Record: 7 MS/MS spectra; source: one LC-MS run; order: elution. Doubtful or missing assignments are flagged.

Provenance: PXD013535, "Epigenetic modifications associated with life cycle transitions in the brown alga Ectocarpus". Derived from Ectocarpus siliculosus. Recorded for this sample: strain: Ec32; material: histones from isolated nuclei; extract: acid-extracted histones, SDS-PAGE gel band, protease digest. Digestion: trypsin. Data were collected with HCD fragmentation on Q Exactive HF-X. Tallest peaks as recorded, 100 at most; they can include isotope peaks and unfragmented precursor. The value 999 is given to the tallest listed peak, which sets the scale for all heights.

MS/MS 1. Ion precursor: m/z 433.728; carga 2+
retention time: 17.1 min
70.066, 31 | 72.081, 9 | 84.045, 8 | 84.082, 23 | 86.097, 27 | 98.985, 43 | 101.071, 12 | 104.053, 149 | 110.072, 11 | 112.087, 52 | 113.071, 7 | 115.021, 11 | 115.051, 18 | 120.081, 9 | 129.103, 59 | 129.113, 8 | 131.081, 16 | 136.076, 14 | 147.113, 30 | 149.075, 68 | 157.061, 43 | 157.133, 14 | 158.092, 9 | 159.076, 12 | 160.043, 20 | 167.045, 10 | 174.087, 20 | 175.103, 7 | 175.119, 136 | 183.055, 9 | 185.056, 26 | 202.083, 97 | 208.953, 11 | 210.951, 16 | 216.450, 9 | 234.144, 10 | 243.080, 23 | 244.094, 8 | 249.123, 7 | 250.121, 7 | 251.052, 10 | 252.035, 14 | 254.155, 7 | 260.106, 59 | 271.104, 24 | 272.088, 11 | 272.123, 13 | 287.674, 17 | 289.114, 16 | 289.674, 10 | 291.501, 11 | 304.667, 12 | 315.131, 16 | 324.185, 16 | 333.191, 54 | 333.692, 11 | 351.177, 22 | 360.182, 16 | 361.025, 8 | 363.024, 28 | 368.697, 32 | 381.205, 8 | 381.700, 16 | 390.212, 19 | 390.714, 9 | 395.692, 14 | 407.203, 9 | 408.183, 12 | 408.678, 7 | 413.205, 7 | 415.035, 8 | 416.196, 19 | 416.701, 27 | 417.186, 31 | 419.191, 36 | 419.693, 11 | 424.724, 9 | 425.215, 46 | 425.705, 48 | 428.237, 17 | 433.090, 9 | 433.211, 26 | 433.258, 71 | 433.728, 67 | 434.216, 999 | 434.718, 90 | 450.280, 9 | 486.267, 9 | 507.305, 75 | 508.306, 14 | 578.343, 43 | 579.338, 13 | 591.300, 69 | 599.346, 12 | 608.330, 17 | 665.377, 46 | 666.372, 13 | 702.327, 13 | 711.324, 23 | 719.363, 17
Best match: SNSAGFKR
Reliability: very strong, 98%
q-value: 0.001; From protein: Uncharacterized protein (Esi_0010_0114, D8LC15); Protein's organism: Ectocarpus siliculosus
Explained peaks: 175.119: y_1, 450.280: y_3, 507.305: y_4, 254.155: y_4^2, 578.343: y_5, 289.674: y_5^2, 665.377: y_6, 333.191: y_6^2, 390.212: y_7^2, 202.083: b_2, 289.114: b_3, 158.092: y_1-NH3, 324.185: y_6-H2O^2, 381.205: y_7-H2O^2, 381.700: y_7-NH3^2, 185.056: b_2-NH3, 271.104: b_3-H2O, 272.088: b_3-NH3, 174.087: a_2, 424.724: precursor-H2O^2, 425.215: precursor-NH3^2, 433.728: precursor^2, 84.082: immonium K-NH3, 112.087: immonium R-NH3, 120.081: immonium F, 129.113: immonium R, 333.692: y_6^2 isotope, 390.714: y_7^2 isotope, 508.306: y_4 isotope

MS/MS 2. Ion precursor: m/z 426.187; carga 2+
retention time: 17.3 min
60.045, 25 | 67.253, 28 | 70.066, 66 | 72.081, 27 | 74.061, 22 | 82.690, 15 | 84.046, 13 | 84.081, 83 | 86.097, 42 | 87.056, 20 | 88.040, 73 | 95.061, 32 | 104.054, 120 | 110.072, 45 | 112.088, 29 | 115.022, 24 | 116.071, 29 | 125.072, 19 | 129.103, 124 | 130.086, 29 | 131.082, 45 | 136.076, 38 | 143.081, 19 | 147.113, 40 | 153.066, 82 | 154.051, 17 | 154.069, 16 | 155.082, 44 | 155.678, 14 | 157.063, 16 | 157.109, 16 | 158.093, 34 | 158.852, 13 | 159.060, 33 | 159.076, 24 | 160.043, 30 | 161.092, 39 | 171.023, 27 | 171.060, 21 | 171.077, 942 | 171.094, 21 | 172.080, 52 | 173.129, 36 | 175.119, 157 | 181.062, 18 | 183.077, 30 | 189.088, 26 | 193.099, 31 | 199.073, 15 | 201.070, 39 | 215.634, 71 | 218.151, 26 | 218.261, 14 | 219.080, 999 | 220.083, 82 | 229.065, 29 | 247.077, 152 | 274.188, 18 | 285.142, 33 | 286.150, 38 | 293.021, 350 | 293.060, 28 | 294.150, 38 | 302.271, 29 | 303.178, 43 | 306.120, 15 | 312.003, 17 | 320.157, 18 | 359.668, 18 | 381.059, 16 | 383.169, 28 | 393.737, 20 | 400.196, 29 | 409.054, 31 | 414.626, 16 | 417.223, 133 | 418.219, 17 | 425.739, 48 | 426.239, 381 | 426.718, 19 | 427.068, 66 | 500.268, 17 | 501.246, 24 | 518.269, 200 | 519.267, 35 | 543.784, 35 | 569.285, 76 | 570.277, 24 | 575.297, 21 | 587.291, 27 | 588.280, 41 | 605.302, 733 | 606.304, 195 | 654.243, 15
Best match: DMSTNQR
Reliability: strong, 90%
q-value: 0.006; From protein: Molecular chaperones HSP70/HSC70, HSP70 superfamily (HSP, D8LI58); Protein's organism: Ectocarpus siliculosus
Explained peaks: 175.119: y_1, 303.178: y_2, 417.223: y_3, 518.269: y_4, 605.302: y_5, 247.077: b_2, 157.109: y_1-H2O, 158.093: y_1-NH3, 286.150: y_2-NH3, 400.196: y_3-NH3, 501.246: y_4-NH3, 587.291: y_5-H2O, 588.280: y_5-NH3, 294.150: y_5-H2O^2, 359.668: y_6-H2O^2, 229.065: b_2-H2O, 88.040: a_1, 219.080: a_2, 161.092: ST-CO internal, 171.077: ST-H2O internal, 189.088: ST internal, 60.045: immonium S, 74.061: immonium T, 84.046: immonium Q-NH3, 87.056: immonium N, 104.054: immonium M, 112.088: immonium R-NH3, 172.080: ST-H2O internal isotope, 220.083: a_2 isotope, 519.267: y_4 isotope, 606.304: y_5 isotope

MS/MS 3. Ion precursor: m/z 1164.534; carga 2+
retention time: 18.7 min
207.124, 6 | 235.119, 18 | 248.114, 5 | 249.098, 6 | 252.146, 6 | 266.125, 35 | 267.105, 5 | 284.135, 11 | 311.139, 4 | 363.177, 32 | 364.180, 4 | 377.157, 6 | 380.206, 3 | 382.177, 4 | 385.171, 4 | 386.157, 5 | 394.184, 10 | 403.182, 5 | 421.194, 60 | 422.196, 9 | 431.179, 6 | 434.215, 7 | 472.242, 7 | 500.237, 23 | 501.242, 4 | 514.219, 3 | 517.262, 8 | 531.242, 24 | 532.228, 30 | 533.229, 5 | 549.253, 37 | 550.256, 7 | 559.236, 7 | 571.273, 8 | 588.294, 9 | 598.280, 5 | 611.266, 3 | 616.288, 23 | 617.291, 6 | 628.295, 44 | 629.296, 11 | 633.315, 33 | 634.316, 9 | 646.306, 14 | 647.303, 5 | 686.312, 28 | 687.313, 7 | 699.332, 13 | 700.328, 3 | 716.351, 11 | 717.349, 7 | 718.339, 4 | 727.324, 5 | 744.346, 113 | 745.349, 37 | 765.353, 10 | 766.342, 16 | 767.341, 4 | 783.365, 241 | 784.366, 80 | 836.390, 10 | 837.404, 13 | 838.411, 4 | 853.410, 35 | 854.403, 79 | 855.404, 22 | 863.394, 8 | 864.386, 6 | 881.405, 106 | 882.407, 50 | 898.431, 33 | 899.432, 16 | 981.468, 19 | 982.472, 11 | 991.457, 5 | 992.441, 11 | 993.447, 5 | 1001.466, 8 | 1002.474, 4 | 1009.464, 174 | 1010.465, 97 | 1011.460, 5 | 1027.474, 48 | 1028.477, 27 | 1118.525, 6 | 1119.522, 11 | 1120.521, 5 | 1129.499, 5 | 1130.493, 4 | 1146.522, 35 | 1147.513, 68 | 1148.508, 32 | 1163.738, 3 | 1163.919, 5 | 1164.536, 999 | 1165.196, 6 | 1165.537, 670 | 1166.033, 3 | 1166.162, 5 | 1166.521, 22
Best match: no peptide assigned

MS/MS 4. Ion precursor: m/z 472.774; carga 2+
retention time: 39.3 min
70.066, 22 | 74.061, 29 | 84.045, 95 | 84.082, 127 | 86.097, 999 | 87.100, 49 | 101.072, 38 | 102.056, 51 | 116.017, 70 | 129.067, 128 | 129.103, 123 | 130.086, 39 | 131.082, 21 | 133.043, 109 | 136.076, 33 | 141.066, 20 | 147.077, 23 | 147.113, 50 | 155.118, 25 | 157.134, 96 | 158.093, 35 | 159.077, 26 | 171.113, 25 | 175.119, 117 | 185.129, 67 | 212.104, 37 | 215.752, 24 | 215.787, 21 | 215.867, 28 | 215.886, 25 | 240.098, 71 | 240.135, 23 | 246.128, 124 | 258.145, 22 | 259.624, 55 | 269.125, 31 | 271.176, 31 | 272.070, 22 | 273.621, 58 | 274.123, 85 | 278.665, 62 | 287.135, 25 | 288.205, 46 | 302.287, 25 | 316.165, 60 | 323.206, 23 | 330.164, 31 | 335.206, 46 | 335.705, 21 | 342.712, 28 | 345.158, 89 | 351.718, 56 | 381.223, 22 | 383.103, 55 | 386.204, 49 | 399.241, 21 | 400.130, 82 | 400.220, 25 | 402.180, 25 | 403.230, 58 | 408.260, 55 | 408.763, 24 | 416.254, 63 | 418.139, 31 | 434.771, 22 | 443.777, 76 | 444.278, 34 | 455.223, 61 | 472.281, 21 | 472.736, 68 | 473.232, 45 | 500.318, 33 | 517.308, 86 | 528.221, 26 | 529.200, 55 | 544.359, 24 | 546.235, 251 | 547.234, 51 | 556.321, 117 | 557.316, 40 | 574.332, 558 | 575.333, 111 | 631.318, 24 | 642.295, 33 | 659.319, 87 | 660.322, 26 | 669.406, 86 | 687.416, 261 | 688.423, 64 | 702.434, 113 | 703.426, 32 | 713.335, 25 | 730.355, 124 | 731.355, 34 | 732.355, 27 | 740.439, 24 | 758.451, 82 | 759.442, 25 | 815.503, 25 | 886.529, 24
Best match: not identified
A peptide near this m/z would explain some peaks: KEQC[Carbamidomethyl]LALGTQLR, charge 3, m/z 472.93; its peaks: 175.119: y_1, 258.145: b_2, 288.205: y_2, 386.204: b_3, 517.308: y_4, 546.235: b_4, 574.332: y_5, 659.319: b_5, 687.416: y_6, 730.355: b_6, 758.451: y_7

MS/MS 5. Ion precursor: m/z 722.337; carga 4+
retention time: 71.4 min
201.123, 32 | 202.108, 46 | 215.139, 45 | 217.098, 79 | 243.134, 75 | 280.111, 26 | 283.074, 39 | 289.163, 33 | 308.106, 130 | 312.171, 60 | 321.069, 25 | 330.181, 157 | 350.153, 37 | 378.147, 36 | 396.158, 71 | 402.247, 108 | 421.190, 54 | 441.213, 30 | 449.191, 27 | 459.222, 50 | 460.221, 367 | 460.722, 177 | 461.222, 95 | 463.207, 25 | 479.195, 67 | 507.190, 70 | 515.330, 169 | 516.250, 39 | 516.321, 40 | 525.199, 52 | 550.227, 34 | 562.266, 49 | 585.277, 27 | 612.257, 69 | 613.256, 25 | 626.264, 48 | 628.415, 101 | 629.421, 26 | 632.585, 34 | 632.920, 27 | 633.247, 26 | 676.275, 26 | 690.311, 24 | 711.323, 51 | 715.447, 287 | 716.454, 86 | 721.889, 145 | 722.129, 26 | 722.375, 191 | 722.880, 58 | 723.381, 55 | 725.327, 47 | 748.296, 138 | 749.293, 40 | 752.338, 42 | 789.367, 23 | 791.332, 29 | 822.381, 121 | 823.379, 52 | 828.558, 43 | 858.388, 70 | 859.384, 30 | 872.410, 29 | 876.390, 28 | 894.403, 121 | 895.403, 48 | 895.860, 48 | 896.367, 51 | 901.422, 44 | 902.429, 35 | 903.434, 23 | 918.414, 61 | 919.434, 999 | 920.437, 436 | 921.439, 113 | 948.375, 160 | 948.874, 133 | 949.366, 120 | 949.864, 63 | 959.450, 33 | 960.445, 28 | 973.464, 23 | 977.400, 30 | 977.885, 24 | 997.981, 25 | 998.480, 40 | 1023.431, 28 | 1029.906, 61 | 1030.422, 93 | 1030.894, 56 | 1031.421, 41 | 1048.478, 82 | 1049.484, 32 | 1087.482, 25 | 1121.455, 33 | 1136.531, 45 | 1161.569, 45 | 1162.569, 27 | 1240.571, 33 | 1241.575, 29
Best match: C[Carbamidomethyl]C[Carbamidomethyl]TKPESER[Methyl]MPC[Carbamidomethyl]TEDYLSLILNR
Reliability: weak, 50%
Next best: C[Carbamidomethyl]C[Carbamidomethyl]TK[Methyl]PESERMPC[Carbamidomethyl]TEDYLSLILNR, weak, 40%
Same sequence; the site is what is uncertain.
From protein: Albumin (ALB, P02769); Protein's organism: Bos taurus
Explained peaks (first sequence): 289.163: y_2, 402.247: y_3, 515.330: y_4, 628.415: y_5, 715.447: y_6, 321.069: b_2, 948.375: b_15^2, 632.585: b_15^3, 1029.906: b_16^2, 629.421: y_5 isotope, 632.920: b_15^3 isotope, 716.454: y_6 isotope, 948.874: b_15^2 isotope

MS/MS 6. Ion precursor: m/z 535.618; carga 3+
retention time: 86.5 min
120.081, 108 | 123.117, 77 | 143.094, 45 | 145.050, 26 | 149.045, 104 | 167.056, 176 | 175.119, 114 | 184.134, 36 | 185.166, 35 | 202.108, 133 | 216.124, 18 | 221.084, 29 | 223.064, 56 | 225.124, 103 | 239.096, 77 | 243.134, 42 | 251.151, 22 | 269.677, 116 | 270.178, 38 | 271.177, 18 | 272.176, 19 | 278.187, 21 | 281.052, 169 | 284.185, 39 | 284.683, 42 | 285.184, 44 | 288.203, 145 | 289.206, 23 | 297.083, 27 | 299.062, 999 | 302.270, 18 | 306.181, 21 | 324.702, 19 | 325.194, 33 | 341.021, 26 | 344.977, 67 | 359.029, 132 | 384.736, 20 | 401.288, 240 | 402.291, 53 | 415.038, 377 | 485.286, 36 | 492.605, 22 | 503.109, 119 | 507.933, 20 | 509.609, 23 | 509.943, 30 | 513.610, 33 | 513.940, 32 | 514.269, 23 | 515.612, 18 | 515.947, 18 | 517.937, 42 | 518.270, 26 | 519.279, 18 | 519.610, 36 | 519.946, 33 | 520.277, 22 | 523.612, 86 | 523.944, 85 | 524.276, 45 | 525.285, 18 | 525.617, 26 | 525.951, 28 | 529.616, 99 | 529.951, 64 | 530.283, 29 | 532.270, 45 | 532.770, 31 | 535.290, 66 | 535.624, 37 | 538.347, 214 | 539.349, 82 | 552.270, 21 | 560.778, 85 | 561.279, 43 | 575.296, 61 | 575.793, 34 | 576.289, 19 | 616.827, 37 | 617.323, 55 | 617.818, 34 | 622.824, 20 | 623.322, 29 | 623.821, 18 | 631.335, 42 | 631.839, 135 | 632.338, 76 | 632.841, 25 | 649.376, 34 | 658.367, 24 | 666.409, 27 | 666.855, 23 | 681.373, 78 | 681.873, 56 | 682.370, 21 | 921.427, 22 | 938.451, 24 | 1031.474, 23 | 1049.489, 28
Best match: no peptide assigned

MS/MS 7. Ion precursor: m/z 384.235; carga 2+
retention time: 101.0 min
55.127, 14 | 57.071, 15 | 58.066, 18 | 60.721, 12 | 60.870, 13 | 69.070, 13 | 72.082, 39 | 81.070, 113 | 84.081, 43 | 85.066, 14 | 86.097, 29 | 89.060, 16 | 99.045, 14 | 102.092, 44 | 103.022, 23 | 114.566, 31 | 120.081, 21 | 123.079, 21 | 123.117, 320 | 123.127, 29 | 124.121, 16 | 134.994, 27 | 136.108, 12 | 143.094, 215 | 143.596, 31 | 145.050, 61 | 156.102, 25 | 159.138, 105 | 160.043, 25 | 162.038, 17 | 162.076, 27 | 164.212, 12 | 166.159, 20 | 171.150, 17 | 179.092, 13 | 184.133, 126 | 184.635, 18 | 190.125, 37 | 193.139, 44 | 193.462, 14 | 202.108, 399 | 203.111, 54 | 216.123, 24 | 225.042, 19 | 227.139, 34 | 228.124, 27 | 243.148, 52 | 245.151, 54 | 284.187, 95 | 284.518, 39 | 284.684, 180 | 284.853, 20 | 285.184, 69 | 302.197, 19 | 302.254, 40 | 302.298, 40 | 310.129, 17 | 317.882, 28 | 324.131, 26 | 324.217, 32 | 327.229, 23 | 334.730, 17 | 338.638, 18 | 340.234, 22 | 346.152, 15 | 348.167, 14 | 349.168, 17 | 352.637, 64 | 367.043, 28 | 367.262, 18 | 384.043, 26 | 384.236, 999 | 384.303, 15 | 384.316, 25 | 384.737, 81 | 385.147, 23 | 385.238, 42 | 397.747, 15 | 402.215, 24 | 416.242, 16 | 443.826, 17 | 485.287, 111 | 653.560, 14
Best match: not identified